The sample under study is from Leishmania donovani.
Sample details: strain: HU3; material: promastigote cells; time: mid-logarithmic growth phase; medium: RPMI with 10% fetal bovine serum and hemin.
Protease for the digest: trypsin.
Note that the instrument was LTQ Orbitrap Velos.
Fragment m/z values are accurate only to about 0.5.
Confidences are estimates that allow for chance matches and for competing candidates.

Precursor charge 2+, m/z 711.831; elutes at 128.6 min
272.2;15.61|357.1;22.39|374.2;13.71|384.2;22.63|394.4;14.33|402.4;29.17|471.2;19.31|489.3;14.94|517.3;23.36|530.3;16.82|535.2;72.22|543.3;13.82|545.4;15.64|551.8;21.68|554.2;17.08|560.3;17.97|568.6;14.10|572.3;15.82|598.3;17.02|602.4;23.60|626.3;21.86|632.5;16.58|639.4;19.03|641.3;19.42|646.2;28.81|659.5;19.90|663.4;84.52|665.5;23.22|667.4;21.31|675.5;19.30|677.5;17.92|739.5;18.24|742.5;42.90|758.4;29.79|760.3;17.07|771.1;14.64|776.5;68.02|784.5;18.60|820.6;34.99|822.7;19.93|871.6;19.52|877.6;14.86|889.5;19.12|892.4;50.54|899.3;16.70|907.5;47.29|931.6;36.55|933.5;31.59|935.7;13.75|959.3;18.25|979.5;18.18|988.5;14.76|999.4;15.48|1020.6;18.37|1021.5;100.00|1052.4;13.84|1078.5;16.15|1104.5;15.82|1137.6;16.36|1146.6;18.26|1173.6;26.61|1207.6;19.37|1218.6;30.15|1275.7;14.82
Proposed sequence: NTWNMLQEQMK
ID confidence: confident, 99%
Modifications: none
Share of listed intensity explained: 35%
Backbone bonds with an ion: 6 of 10
Residues the ladder does not order: N1-T2, E8-K11
Fragment assignments: 1021.5 = y8 | 663.4 = y5 | 535.2 = y4 | 776.5 = y6 | 907.5 = y7 | 742.5 = b6-H2O | 758.4 = y6-H2O | 517.3 = y4-H2O | 384.2 = b3-H2O | 1207.6 = y9 | 760.3 = b6 | 999.4 = b8-H2O | 374.2 = a3